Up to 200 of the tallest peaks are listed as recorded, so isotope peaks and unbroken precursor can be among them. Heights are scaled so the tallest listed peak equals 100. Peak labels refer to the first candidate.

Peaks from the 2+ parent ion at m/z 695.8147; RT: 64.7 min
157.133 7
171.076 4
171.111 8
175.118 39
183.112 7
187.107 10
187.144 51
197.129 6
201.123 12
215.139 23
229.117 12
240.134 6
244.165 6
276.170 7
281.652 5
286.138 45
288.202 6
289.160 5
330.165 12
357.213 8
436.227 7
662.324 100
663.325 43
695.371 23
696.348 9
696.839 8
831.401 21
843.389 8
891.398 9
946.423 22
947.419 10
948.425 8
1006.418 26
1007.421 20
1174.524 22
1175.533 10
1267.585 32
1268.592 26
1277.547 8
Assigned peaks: 175.118 [y1 +R], 289.160 [y2 +N], 436.227 [y3 +F], 662.324 [y5 +PE], 891.398 [y7 +ND], 1006.418 [y8 +D], 1277.547 [y11 +GDV], 171.111 [b2 +IG], 286.138 [b3 +D], 663.325 [y5 isotope], 1007.421 [y8 isotope]
Proposed peptides:
- IGDVDNDPEFNR (very high, 99%)
Modified residues: none | Theoretical neutral mass: 1389.6161 Da | Error: -0.9 ppm | Matched intensity: 45% | Precursor neutral mass: 1389.615 Da | Order not shown by the fragments: N6-D7, P8-E9

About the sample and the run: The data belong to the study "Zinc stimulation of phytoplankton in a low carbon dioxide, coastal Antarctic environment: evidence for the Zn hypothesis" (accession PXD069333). Sample details: organism: marine phytoplankton community (marine metagenome); material: seawater particulate biomass on GFF filter; setting: coastal Antarctic surface ocean, shipboard incubation. Digested with trypsin. Acquired on Orbitrap Fusion.